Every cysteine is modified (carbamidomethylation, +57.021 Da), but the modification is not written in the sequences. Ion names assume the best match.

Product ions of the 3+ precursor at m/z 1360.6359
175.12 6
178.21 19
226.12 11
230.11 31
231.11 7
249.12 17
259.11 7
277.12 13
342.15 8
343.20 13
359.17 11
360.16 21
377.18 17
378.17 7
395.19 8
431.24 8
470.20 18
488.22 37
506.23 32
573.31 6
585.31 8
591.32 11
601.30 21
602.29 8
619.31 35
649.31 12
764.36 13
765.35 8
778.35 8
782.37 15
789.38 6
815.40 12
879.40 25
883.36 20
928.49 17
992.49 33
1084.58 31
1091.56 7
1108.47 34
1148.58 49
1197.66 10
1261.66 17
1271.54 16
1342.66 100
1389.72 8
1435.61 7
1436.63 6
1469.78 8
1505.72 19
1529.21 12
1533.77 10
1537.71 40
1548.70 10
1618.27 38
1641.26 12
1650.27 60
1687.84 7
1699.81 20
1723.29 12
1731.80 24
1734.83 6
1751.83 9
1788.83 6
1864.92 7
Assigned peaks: nothing assigned
Peptide call: unknown

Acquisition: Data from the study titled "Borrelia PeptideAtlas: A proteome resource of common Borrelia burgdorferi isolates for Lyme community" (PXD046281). The sample was sourced from Borreliella burgdorferi. The sample: run type: fraction series; strain: B31-5A4; extract: total proteome, high pH reversed-phase fractionation; fraction: fraction 6.